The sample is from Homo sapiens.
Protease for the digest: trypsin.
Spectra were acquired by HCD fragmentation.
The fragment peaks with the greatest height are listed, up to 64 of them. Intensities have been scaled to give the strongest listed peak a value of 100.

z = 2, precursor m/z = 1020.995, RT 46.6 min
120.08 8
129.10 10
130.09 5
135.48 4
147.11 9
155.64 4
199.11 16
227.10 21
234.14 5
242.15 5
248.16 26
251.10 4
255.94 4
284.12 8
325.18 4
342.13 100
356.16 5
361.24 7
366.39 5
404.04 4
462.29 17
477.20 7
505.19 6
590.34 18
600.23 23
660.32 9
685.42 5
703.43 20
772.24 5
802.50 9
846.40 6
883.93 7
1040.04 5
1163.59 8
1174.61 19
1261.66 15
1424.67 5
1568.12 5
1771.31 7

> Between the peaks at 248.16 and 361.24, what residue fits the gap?
Gap: 113.08 | Match: leucine or isoleucine (L/I) | Residue mass: 113.08

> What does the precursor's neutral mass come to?
By the relation M = (m/z − 1.00728) × 2, M is 2039.975 Da.

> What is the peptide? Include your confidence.
QFPEDYSDQEVLQTLTK (99%)

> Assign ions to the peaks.
y1 147.11
y2 248.16
y3 361.24
y4 462.29
y5 590.34
y6 703.43
y7 802.50
y10 1174.61
y11 1261.66
y1-18 129.10
y1-17 130.09
y6-18 685.42
b3-17 356.16
b5-17 600.23
int PE-28 199.11
int PE 227.10
int LQ 242.15
int YS 251.10
int PED 342.13
int PEDY 505.19
imm F 120.08

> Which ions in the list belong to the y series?
y1, y2, y3, y4, y5, y6, y7, y10 and y11.

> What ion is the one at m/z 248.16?
m/z 248.16 corresponds to y2, i.e. the last 2 residues (TK), charge 1+.

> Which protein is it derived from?
DENN domain-containing protein 1A (DENND1A, Q8TEH3), residues 36 to 52.

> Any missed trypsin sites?
Count: 0.